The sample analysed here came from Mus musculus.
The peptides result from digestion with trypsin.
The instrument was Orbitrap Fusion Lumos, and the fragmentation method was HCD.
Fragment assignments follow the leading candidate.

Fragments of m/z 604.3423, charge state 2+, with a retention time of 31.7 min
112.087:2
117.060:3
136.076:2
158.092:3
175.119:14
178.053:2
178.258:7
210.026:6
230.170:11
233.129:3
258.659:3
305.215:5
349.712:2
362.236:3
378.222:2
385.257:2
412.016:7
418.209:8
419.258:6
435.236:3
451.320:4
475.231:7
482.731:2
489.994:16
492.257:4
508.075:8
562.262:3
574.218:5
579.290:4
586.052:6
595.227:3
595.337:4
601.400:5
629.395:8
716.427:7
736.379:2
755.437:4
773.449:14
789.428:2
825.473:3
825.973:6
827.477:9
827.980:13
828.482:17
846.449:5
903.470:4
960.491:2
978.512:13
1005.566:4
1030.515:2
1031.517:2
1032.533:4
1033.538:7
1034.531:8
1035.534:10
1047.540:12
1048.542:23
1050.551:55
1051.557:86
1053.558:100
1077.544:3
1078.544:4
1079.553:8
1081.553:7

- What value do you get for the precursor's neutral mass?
  The m/z less the proton mass (1.00728), all multiplied by 2, is 1206.670 Da.

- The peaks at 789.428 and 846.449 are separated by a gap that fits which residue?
  The spacing comes out at 57.021. That corresponds to glycine (G), residue mass 57.021.

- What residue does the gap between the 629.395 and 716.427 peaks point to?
  The spacing comes out at 87.032. That corresponds to serine (S), residue mass 87.032.

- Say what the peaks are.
  175.119 = y1, 435.236 = y3, 492.257 = y4, 579.290 = y5, 789.428 = y7, 846.449 = y8, 362.236 = b1, 419.258 = b2, 629.395 = b4, 716.427 = b5, 773.449 = b6, 158.092 = y1-NH3, 418.209 = y3-NH3, 475.231 = y4-NH3, 562.262 = y5-NH3, 755.437 = b6-H2O, 601.400 = a4, 595.337 = p-H2O^2, 112.087 = imm R-NH3, 136.076 = imm Y, 305.215 = tag ion

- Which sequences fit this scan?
  (tmtpro)-GGPLSGPYR, 0.99

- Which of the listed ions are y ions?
  y1, y3, y4, y5, y7 and y8.

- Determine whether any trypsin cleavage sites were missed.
  No, none.

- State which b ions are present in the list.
  b1, b2, b4, b5 and b6.

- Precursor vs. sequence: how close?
  m/z (calc) = 604.3414; error = +1.6 ppm.